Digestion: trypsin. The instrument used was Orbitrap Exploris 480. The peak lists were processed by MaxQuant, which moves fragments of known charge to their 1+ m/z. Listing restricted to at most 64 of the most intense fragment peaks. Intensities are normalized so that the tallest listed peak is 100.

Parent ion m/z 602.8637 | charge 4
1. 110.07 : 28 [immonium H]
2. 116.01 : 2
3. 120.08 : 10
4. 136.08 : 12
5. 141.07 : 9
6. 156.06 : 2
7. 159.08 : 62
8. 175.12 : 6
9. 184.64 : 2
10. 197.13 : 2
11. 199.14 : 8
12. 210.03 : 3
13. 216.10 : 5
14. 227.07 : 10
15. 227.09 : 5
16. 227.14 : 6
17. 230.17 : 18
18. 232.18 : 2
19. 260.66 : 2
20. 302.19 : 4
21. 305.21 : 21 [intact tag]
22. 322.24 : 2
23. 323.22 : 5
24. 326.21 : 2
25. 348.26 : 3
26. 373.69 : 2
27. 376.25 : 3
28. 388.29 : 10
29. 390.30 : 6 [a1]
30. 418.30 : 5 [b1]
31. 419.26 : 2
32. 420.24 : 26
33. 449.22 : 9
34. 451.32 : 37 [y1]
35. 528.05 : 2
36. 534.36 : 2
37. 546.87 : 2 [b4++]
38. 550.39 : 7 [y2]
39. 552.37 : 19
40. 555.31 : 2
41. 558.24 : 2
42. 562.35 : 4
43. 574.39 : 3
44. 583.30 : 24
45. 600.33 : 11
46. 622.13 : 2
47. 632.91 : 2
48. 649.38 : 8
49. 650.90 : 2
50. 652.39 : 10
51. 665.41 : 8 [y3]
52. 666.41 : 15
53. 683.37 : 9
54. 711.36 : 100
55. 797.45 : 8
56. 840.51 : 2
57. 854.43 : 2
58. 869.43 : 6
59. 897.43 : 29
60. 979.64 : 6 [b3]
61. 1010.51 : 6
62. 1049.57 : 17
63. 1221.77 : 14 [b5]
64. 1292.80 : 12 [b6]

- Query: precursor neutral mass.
  M = (m/z − 1.00728) × 4 = 2407.426 Da.

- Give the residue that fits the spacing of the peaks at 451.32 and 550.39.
  The gap comes to 99.07. The residue that fits is valine (V), residue mass 99.07.

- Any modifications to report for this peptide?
  Yes: a TMTpro tag on the N-terminus, a TMTpro tag on K2 and a TMTpro tag on K13.

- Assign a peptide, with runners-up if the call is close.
  1) (+304.21)-IK(+304.21)EIEAVTNHDVK(+304.21) 99%

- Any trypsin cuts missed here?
  Count: 1. Location: after K2.